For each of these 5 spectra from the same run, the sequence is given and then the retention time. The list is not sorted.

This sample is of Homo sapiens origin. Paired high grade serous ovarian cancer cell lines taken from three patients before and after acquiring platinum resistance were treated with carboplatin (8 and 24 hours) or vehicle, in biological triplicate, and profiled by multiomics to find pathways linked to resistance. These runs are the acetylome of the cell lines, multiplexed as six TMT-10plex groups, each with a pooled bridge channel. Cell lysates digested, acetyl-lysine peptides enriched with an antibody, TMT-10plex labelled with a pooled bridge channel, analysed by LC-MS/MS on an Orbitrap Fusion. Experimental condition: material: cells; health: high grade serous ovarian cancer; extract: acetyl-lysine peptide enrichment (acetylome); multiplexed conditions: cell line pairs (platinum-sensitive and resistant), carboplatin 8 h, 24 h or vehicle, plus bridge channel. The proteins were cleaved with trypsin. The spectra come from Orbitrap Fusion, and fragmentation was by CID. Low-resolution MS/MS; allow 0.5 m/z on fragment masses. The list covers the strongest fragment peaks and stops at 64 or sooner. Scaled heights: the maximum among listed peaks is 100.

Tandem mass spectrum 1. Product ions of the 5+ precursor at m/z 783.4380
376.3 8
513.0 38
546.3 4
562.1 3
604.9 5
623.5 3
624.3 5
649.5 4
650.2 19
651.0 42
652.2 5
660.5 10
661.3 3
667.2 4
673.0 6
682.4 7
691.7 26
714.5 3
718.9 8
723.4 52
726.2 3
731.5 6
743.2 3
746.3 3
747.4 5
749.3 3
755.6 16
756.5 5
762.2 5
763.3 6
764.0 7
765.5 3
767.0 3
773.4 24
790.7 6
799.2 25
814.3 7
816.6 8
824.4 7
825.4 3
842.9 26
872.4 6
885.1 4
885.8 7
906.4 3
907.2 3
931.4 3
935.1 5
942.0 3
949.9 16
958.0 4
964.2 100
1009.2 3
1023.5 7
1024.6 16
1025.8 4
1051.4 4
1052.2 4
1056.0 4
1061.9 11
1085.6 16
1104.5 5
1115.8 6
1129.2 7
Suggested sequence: [TMT6plex]-C[Carbamidomethyl]FNPPPK[TMT6plex]PEPFQFGQSSQK[TMT6plex]PPVAGGK[Acetyl]K[TMT6plex] (high)
Peak assignments:
y1: 376.3
y8^2+: 513.0
y2: 546.3
b7^2+: 650.2
y4: 660.5
y4 13C: 661.3
y9^2+: 691.7
y5: 731.5
y10^2+: 755.6
y11^2+: 799.2
y12^2+: 842.9
y14^2+: 935.1
b12^2+: 949.9
b19^3+: 964.2
y8: 1024.6
y8 13C: 1025.8
b22^3+: 1061.9
b23^3+: 1085.6
Recorded at 90.6 min

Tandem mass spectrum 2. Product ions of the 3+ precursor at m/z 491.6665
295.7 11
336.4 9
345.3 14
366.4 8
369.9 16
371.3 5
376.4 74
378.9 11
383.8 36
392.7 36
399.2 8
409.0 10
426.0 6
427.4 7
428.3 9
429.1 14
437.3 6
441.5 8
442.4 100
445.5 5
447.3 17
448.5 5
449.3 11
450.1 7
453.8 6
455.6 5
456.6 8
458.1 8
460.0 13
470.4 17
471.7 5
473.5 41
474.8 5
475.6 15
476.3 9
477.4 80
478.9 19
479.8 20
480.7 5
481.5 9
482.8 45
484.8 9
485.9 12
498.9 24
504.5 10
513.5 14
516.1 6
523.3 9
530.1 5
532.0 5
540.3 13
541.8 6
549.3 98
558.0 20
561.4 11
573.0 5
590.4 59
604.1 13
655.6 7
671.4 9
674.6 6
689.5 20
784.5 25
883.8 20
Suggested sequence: [TMT6plex]-LGK[Acetyl]TIVITK[TMT6plex] (fairly high)
Peak assignments:
y3^2+: 295.7
b4^2+ or y4-H2O^2+: 336.4
y4^2+: 345.3
y1: 376.4
b5-H2O^2+: 383.8
b5^2+: 392.7
b6^2+: 442.4
y2: 477.4
p-H2O^3+: 485.9
b7^2+: 498.9
b8^2+: 549.3
y3: 590.4
b4: 671.4
y4: 689.5
b5: 784.5
Recorded at 85.4 min

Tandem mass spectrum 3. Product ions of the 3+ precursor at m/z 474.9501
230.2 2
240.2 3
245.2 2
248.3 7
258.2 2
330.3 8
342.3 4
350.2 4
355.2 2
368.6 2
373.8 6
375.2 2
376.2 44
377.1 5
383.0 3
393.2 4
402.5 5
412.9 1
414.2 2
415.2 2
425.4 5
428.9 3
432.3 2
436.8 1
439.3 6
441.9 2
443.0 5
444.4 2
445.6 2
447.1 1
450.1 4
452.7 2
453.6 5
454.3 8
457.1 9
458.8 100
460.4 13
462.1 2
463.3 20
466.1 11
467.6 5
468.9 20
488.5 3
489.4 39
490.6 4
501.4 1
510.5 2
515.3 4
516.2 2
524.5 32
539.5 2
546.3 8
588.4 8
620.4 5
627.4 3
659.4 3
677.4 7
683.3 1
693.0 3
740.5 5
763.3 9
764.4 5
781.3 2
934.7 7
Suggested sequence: [TMT6plex]-DFQGSK[Acetyl]LK[TMT6plex] (high)
Peak assignments:
y3^2+ or b4-H2O^2+: 330.3
y1: 376.2
y1 13C: 377.1
y5^2+: 402.5
b6-H2O^2+: 458.8
y6^2+: 466.1
p-H2O^3+: 468.9
y2: 489.4
y2 13C: 490.6
b7^2+: 524.5
b3: 620.4
b4: 677.4
b6: 934.7
Recorded at 44.9 min

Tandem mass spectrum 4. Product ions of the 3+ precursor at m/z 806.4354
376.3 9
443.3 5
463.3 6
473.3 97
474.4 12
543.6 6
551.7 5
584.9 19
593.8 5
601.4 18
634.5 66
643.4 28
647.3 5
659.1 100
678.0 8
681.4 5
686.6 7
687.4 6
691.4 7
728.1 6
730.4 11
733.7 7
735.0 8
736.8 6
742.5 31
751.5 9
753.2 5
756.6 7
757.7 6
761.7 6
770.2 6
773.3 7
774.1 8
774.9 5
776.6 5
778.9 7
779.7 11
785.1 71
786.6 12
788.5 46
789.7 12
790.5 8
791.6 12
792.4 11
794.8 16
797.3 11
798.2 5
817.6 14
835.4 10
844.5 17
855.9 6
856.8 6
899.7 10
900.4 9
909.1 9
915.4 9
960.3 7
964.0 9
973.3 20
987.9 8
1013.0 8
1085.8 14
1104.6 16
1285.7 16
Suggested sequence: [TMT6plex]-AAASQGAEK[Acetyl]TVSEVSEQPK[TMT6plex] (high)
Peak assignments:
y1: 376.3
b3: 443.3
y2: 473.3
y2 13C: 474.4
b10-H2O^2+: 584.9
b10^2+: 593.8
y3: 601.4
b11-H2O^2+: 634.5
b11^2+: 643.4
y16^3+: 659.1
b12-H2O^2+: 678.0
y4: 730.4
b13-H2O^2+: 742.5
b13^2+: 751.5
y5: 817.6
b15^2+: 844.5
b16^2+: 909.1
b8: 915.4
b17-H2O^2+: 964.0
b17^2+: 973.3
b18-NH3^2+ or b18-H2O^2+: 1013.0
b11: 1285.7
Recorded at 49.3 min

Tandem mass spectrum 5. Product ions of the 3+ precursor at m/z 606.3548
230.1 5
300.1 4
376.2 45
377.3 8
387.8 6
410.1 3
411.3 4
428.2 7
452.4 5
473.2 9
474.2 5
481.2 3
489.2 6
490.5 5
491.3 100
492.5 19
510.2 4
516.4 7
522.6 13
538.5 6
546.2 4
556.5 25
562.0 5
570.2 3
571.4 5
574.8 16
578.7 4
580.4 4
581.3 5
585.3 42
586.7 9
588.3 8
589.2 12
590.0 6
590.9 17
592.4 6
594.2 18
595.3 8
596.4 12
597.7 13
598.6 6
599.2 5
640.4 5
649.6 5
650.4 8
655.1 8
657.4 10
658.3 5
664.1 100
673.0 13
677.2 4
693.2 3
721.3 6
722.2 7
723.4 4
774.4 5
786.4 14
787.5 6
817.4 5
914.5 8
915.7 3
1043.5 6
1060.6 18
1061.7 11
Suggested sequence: [TMT6plex]-LNVTEQEK[Acetyl]IDK[TMT6plex] (fairly high)
Peak assignments:
y1: 376.2
y1 13C: 377.3
y5^2+: 452.4
y2-H2O: 473.2
y2: 491.3
y2 13C: 492.5
y6^2+: 516.4
b7^2+: 522.6
b3: 556.5
b4-NH3: 640.4
b9-H2O^2+: 655.1
b4: 657.4
b4 13C: 658.3
b9^2+: 664.1
b5: 786.4
b5 13C: 787.5
b6: 914.5
b7: 1043.5
Recorded at 60.5 min